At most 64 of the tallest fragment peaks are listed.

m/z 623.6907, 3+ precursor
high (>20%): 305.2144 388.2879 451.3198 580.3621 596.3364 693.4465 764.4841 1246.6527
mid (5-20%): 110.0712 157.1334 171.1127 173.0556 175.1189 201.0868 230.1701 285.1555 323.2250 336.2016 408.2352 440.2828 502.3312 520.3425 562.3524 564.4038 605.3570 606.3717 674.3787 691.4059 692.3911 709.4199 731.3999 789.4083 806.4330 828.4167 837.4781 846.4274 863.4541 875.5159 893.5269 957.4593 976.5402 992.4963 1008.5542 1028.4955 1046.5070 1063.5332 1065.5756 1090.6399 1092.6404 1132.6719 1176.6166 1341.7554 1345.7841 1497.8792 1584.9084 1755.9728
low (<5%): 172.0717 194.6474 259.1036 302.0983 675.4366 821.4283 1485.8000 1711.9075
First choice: IGNSK[+304.2071]GDEALEK[+304.2071]
Match confidence: very strong
Modifications: a TMTpro tag on K5 and a TMTpro tag on K12 | Formula: C68[13C]14H139N17[15N]4O27 | Monoisotopic mass: 1868.0500 Da | Mass error: +0.1 ppm | Share of listed intensity explained: 58% | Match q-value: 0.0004 | Neutral mass: 1868.050 Da | Order not shown by the fragments: none
Ion assignments: 171.1127 b2; 172.0717 internal GN; 173.0556 internal GD; 201.0868 internal EA; 259.1036 internal GNS; 285.1555 b3; 302.0983 internal GDE; 305.2144 whole tag; 451.3198 y1; 502.3312 internal SK[+304.2071]-H2O; 520.3425 internal SK[+304.2071]; 562.3524 y2-H2O; 580.3621 y2; 605.3570 internal K[+304.2071]GD; 675.4366 y3-H2O; 691.4059 internal GNSK[+304.2071]; 692.3911 internal SK[+304.2071]GD; 693.4465 y3; 764.4841 y4; 875.5159 y5-H2O; 893.5269 y5; 976.5402 b7; 1008.5542 y6; 1065.5756 y7; 1176.6166 b9; 1497.8792 y8; 1584.9084 y9; 1755.9728 y11

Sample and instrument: The origin of the sample is Rattus norvegicus. Experimental condition: material: hippocampus; time: young adult (8 weeks old at start); tmt mix: ethanol gavage and water gavage rats; fraction: 18. The proteins had been digested by trypsin. The instrument in this experiment was Q Exactive HF.